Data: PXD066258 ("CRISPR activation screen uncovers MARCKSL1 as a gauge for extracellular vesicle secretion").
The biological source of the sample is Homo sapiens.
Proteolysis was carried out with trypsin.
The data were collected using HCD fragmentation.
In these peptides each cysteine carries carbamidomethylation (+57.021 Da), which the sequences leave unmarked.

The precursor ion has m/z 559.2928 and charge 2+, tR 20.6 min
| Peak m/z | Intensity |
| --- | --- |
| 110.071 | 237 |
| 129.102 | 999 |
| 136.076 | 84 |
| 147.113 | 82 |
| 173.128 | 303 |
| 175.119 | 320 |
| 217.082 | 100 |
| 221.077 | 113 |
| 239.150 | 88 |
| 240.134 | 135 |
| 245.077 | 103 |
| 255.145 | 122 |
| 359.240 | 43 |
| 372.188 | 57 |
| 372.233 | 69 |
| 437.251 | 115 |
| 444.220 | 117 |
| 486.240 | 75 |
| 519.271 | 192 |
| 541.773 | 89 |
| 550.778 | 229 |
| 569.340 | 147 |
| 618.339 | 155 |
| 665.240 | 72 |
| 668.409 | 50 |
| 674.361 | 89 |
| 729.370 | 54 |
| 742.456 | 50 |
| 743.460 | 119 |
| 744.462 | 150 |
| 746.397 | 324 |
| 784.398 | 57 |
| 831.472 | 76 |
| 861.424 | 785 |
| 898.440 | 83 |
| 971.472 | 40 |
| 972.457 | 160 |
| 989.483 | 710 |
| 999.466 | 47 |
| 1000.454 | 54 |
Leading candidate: KQDQVCIAR - secure
PTMs: only the fixed ones
Explained intensity: 49%
Neutral mass: 1116.571 Da
Cleavage: one end was not made by the enzyme
Annotation:
175.119	y1
359.240	y3
519.271	y4
618.339	y5
746.397	y6
861.424	y7
989.483	y8
372.188	b3
729.370	y6-NH3
971.472	y8-H2O
972.457	y8-NH3
486.240	y8-H2O++
239.150	b2-H2O
240.134	b2-NH3
550.778	precursor-NH3++